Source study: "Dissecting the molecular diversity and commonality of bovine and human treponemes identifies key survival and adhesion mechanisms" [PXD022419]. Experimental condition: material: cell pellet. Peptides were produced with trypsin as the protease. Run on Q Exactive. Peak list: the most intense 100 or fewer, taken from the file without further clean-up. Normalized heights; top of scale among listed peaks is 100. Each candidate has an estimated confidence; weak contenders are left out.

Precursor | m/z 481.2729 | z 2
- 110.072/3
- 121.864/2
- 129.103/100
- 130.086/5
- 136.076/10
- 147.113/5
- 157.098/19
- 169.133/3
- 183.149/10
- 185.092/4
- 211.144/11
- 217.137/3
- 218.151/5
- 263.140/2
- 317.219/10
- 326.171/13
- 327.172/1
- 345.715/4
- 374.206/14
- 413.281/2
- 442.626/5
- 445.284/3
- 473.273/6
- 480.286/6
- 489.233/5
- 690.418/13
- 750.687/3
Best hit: GVDPLYVAK 99%
Mods: none
Precursor mass error: +3.3 ppm
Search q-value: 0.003
Protein: Alcohol dehydrogenase iron-type/glycerol dehydrogenase GldA domain-containing protein (HMPREF9195_00944, A0AA87NMD1)
Protein positions: 312-320
Order not fixed by the main ion series: G1-V2, P4-Y6
Interpreted peaks: y1 +K (147.11), y2 +A (218.15), y3 +V (317.22), y6 +PLY (690.42), y6^2+ (345.72), b2 +GV (157.10), y1-NH3 (130.09), a2 (129.10), int. PL-CO (183.15), int. PL (211.14), int. YV (263.14), int. DPL (326.17), int. PLY (374.21), int. PLYV (473.27), int. DPLY (489.23), imm. Y (136.08), int. DPL 13C (327.17)